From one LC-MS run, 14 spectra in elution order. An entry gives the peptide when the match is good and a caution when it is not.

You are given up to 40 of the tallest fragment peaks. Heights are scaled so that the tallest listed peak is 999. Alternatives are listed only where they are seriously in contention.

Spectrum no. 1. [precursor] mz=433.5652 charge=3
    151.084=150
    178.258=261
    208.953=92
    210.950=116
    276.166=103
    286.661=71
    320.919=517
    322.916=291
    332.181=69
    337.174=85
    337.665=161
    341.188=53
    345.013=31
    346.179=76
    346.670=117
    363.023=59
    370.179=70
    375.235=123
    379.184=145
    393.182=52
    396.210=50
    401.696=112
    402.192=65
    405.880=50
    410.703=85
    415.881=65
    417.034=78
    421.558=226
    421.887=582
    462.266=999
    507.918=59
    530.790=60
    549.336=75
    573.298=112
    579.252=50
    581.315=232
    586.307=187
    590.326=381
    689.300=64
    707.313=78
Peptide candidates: {"HTKDNLQSVTR": "firm"}
PTMs: none
Monoisotopic mass: 1297.6739 Da
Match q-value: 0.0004
Peak identities:
ion	m/z
y2	276.166
y5-18^2+	286.661
b6-18^2+	346.179
b6-17^2+	346.670
y3	375.235
b7-17^2+	410.703
y4	462.266
y9^2+	530.790
y5-17	573.298
b5-17	579.252
y10^2+	581.315
y5	590.326

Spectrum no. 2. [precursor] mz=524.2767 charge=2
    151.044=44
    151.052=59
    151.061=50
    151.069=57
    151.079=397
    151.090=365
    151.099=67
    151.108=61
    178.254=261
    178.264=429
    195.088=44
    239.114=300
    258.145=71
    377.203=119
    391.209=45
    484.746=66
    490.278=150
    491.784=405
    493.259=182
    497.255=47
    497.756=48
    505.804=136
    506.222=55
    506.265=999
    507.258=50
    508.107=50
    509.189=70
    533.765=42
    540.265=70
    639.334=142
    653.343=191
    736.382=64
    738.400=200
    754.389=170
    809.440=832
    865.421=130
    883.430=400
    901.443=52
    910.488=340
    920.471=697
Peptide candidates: {"HTAVVYTEK": "firm"}
PTMs: none
Monoisotopic mass: 1046.5397 Da
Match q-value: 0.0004
Peak identities:
ion	m/z
b2	239.114
y2-18	258.145
y3	377.203
b4-18	391.209
b5-18	490.278
y4	540.265
y5	639.334
b6-18	653.343
y6	738.400
b7-18	754.389
y7	809.440
b8-18	883.430
b8	901.443
y8	910.488

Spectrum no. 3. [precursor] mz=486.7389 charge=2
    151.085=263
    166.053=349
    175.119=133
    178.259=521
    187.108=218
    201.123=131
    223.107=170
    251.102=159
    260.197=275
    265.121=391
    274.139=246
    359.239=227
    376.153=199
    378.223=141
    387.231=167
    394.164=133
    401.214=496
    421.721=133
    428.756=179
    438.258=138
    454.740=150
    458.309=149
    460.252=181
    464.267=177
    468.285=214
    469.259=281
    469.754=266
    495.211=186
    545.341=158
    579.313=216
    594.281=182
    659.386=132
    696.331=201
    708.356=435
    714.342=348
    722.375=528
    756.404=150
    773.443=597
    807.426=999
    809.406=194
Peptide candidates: {"YSKVTEVM[+15.9949]": "firm"}
PTMs: oxidation on M8
Monoisotopic mass: 971.4634 Da
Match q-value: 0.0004
Peak identities:
ion	m/z
y1	166.053
y2-64	201.123
a2	223.107
b2	251.102
y2	265.121
y3-18	376.153
y3	394.164
precursor-64^2+	454.740
b4-18	460.252
y4	495.211
b5	579.313
y5	594.281
b6	708.356
y6	722.375
b7	807.426
y7	809.406

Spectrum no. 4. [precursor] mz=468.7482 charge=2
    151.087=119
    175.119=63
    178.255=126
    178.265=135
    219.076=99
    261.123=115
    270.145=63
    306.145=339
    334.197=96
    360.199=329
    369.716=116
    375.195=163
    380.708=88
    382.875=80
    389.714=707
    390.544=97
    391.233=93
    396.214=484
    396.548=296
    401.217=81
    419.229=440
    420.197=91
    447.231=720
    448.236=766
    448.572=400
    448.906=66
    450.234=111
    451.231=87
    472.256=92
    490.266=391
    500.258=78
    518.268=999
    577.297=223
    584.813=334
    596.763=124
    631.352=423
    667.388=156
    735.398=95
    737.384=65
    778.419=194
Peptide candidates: {"SAFLASGQR": "firm"}
PTMs: none
Monoisotopic mass: 935.4825 Da
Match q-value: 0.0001
Peak identities:
ion	m/z
y1	175.119
b3	306.145
y3	360.199
y7-18^2+	380.708
y7^2+	389.714
a4	391.233
b4-18	401.217
b4	419.229
y4	447.231
b5-18	472.256
b5	490.266
y5-18	500.258
y5	518.268
b6	577.297
y6	631.352
y7	778.419

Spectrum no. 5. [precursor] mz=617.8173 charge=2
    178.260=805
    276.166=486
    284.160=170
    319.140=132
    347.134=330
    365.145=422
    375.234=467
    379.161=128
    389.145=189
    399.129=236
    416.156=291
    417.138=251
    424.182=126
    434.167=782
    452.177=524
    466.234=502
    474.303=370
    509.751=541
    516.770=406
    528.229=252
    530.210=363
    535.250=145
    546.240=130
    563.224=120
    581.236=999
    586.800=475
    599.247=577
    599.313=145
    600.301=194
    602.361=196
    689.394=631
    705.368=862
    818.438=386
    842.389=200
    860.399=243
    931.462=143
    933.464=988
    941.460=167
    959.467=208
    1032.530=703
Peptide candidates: {"TTVDESQVVTR": "firm"}
PTMs: none
Monoisotopic mass: 1233.6201 Da
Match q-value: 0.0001
Peak identities:
ion	m/z
y2	276.166
b3-18	284.160
y3	375.234
y4	474.303
y9^2+	516.770
b5-18	528.229
b5	546.240
y5	602.361
y6	689.394
y7	818.438
b8-18	842.389
b8	860.399
y8	933.464
b9-18	941.460
b9	959.467
y9	1032.530

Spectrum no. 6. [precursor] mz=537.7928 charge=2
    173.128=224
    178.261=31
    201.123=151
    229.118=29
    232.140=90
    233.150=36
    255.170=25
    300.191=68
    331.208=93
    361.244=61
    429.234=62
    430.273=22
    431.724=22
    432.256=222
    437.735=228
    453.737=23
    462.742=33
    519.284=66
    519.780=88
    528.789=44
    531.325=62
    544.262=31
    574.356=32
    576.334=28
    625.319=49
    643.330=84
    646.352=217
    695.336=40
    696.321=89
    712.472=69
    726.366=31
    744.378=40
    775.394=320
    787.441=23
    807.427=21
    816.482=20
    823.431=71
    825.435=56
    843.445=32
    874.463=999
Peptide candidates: {"TVVEDVTVGR": "firm"}
PTMs: none
Monoisotopic mass: 1073.5717 Da
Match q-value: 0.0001
Peak identities:
ion	m/z
a2	173.128
b2	201.123
int. VE	229.118
y2	232.140
b3	300.191
y3	331.208
b4	429.234
y4	432.256
y8^2+	437.735
precursor-18^2+	528.789
y5	531.325
b5	544.262
b6-18	625.319
b6	643.330
y6	646.352
b7-18	726.366
b7	744.378
y7	775.394
b8-18	825.435
b8	843.445
y8	874.463

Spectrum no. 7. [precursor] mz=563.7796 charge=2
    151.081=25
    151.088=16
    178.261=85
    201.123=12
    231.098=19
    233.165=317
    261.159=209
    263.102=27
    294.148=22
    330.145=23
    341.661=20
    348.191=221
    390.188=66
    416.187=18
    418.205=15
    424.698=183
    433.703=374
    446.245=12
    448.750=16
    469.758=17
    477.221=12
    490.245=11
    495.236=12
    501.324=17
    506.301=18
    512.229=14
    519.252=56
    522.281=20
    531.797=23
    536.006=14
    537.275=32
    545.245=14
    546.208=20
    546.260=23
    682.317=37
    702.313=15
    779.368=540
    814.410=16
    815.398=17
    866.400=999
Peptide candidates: {"FISPYTQDR": "firm"}
PTMs: none
Monoisotopic mass: 1125.5455 Da
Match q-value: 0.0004
Peak identities:
ion	m/z
int. IS	201.123
a2	233.165
b2	261.159
y5^2+	341.661
b3	348.191
y6^2+	390.188
y3	418.205
y7-18^2+	424.698
y7^2+	433.703
y8^2+	490.245
y4	519.252
y5	682.317
y6	779.368
y7	866.400

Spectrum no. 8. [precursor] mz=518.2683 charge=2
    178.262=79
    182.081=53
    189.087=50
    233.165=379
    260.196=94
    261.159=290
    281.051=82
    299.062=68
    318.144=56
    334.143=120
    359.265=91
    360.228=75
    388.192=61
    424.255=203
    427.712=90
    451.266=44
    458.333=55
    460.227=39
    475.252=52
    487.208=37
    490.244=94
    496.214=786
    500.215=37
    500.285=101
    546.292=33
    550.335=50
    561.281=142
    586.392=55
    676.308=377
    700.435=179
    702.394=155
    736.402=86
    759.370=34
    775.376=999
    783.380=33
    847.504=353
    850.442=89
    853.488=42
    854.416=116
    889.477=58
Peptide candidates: {"FIVDARPAM[+15.9949]": "firm"}
PTMs: oxidation on M9
Monoisotopic mass: 1034.5219 Da
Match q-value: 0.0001
Peak identities:
ion	m/z
a2	233.165
b2	261.159
y3	334.143
b3	360.228
y7^2+	388.192
b4	475.252
y4	490.244
b5	546.292
y5	561.281
y6	676.308
b6	702.394
y7	775.376
Probable second peptide in the scan: STFNQVVLK, charge 2, m/z 518.29; its peaks: b2 189.087, y2 260.196, y3 359.265, y4 458.333, y5 586.392, y6 700.435, y7 847.504, b8 889.477

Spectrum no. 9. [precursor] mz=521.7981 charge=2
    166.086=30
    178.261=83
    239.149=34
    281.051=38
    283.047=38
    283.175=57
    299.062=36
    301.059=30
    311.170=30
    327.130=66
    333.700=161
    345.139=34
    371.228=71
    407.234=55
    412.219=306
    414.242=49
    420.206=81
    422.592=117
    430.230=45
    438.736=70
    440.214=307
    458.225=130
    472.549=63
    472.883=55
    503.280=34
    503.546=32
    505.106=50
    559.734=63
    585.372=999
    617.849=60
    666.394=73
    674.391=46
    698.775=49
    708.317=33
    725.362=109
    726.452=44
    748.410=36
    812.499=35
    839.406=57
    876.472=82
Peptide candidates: {"ETNIPTVLR": "good"}
PTMs: none
Monoisotopic mass: 1041.5819 Da
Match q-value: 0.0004
Peak identities:
ion	m/z
b3-18	327.130
b3	345.139
a4	430.230
b4-18	440.214
b4	458.225
y5	585.372
y7	812.499

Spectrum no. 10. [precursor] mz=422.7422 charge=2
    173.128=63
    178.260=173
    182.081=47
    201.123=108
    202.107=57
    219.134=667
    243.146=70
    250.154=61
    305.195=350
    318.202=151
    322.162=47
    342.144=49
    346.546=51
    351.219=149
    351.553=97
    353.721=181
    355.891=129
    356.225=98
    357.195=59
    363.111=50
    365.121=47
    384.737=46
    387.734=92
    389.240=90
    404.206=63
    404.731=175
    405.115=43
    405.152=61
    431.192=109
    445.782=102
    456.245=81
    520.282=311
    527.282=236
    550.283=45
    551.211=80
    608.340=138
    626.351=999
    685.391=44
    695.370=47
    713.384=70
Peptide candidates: {"TASPVAVSL": "tentative", "EKTPAVSI": "speculative", "ILNDAVSI": "speculative"}
Different peptides fit this precursor.
Peak identities for the leading candidate:
ion	m/z
y2-18	201.123
y2	219.134
y3	318.202
y4	389.240
b5	456.245
b6	527.282
b7-18	608.340
b7	626.351
a8	685.391
b8-18	695.370
b8	713.384

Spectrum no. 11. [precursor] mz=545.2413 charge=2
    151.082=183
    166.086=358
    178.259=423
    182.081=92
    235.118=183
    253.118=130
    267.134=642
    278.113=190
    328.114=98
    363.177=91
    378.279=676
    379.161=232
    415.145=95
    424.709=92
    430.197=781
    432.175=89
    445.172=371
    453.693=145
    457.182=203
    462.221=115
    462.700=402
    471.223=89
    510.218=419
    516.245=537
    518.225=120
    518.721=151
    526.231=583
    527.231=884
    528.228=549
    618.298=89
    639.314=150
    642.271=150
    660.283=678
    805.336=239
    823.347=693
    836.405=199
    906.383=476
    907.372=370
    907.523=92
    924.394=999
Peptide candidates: {"EESSINYTF": "good"}
PTMs: none
Monoisotopic mass: 1088.4662 Da
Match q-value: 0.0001
Peak identities:
ion	m/z
y1	166.086
y2	267.134
int. NY	278.113
b3-18	328.114
int. NYT	379.161
b4-18	415.145
y3	430.197
y4-18	526.231
b5-18	528.228
y5-18	639.314
b6-18	642.271
b6	660.283
b7-18	805.336
b7	823.347
b8-18	906.383
b8-17	907.372
b8	924.394

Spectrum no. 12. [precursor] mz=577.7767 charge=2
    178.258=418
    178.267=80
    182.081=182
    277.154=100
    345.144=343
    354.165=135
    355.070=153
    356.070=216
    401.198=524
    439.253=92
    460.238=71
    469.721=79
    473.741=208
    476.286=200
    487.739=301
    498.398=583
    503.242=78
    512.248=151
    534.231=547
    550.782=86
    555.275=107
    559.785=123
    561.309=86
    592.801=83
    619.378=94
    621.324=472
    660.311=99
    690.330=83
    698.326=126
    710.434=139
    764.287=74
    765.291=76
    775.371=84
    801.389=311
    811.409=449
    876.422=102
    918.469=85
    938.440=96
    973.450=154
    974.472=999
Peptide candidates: {"[-17.0265]-QELPGLSHQY": "good"}
PTMs: cyclisation to pyroglutamate on the N-terminus
Monoisotopic mass: 1153.5404 Da
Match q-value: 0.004
Peak identities:
ion	m/z
y1	182.081
b3	354.165
y7^2+	401.198
y4	534.231
b6	621.324
y7	801.389

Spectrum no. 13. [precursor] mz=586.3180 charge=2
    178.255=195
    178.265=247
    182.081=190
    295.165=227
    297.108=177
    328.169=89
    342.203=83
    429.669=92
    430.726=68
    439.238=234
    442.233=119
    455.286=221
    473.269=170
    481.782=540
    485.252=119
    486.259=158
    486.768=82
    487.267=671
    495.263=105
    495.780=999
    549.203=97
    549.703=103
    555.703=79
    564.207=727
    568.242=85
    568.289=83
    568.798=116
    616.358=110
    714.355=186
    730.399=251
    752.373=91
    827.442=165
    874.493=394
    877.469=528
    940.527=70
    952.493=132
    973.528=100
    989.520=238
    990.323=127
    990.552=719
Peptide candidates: {"AFQRLNFLY": "firm"}
PTMs: none
Monoisotopic mass: 1170.6186 Da
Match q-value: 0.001
Peak identities:
ion	m/z
y1	182.081
y2	295.165
b7-17^2+	430.726
b7^2+	439.238
y3	442.233
b8-17^2+	487.267
b8^2+	495.780
b5	616.358
b6	730.399
b7	877.469
b8-17	973.528
b8	990.552
Probable second peptide in the scan: MTILQTYFR, charge 2, m/z 586.81; its peaks: y3 485.252, y5 714.355, y6 827.442, y7 940.527

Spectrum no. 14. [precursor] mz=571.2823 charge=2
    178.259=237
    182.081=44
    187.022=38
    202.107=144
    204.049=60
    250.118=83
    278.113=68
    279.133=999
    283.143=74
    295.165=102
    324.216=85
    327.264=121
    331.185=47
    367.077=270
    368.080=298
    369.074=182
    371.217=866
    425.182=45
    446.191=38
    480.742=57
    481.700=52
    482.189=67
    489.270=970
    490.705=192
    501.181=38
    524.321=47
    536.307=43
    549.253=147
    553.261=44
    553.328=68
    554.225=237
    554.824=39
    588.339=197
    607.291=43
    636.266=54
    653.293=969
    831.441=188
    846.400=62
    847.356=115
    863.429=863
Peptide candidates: {"NYFEVPLPY": "firm"}
PTMs: none
Monoisotopic mass: 1140.5492 Da
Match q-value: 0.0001
Peak identities:
ion	m/z
y1	182.081
a2	250.118
b2	278.113
y2	279.133
b3	425.182
y4	489.270
b4	554.225
y5	588.339
b5-17	636.266
b5	653.293
b7-17	846.400
b7	863.429

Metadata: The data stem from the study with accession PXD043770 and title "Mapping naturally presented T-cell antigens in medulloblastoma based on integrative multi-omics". Species sampled: Homo sapiens. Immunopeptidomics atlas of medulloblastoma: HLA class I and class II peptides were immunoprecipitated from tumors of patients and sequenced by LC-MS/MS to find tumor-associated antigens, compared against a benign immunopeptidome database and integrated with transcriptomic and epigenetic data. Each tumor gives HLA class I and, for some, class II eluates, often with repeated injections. Recorded for this sample: material: brain tumor tissue; clinical group: medulloblastoma; extract: HLA class I immunoprecipitation (W6/32). These peptides were analyzed without prior protease digestion. The mass spectrometer used was Orbitrap Fusion Lumos, with CID as the fragmentation method.